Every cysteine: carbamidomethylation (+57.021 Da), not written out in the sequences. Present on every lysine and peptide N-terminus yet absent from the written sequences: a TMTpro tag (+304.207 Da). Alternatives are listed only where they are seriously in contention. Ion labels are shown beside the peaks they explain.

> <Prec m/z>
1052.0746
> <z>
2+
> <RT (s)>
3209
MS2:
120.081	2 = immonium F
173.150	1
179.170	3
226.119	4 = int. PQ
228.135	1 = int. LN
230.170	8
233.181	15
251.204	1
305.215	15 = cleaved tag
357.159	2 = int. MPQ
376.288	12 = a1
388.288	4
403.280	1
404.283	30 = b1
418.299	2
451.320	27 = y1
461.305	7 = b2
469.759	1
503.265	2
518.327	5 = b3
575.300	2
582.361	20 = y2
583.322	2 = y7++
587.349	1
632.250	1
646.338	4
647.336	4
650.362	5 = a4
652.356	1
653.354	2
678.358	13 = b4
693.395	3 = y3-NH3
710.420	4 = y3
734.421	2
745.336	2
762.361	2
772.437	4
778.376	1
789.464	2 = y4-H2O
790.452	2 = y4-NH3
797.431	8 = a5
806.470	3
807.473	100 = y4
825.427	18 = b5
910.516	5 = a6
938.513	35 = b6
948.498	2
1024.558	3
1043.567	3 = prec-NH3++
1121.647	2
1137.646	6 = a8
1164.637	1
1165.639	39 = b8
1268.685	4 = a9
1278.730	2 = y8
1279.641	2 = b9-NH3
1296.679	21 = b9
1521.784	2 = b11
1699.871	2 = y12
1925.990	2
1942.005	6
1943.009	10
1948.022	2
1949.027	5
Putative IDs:
1. VGGCFLNLMPQMK - very strong, 99%
Modifications: only the fixed ones
Molecular formula: C81[13C]14H157N19[15N]4O23S3
Monoisotopic mass: 2102.1336 Da
Precursor error: +0.5 ppm
Bonds covered: 11 of 12
Taxon: Homo sapiens
Stretches of unproven order: N7-L8

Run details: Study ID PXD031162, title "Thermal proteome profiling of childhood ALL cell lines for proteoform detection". The biological material was derived from Homo sapiens. Sample conditions: material: cells; health: childhood B cell precursor acute lymphoblastic leukemia; extract: soluble protein after heat treatment; fraction: 56. Digestion enzyme: trypsin. The instrument was Q Exactive HF, and the fragmentation method was HCD.